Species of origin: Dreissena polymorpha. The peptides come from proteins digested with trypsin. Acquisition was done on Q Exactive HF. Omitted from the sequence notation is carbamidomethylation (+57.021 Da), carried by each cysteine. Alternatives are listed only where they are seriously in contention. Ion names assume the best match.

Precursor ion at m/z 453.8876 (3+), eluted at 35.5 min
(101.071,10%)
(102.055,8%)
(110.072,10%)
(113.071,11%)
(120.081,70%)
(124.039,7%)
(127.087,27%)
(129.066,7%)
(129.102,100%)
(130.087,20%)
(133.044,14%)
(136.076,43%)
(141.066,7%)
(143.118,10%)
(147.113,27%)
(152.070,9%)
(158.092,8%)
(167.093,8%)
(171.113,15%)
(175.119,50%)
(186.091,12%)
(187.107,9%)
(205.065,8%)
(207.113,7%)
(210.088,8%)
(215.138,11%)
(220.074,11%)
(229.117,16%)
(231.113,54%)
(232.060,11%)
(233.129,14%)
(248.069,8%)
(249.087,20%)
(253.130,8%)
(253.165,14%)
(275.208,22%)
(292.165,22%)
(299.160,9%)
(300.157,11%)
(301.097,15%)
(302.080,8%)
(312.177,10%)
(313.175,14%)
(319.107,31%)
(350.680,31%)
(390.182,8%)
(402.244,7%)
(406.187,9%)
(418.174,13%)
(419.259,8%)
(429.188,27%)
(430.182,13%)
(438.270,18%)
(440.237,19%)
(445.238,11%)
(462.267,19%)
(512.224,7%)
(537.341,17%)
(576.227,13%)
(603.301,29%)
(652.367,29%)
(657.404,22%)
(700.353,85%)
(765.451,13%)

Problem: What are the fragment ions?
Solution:
y1: 175.119
y2: 312.177
y3: 440.237
y4: 603.301
y5: 700.353
y5 2+: 350.680
b2: 248.069
b3: 319.107
b4: 418.174
y1-NH3: 158.092
b3-H2O: 301.097
a1: 133.044
a2: 220.074
a4: 390.182
internal AVE: 300.157
internal YQH: 429.188
immonium Q: 101.071
immonium E: 102.055
immonium H: 110.072
immonium Y: 136.076

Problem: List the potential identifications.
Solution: CSAVEIPYQHR
Confidence in the match: near certain, 99%

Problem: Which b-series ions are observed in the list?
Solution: b2, b3 and b4.

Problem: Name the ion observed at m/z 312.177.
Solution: The peak at m/z 312.177 is assigned to y2, which represents the last 2 residues (HR), charge 1+.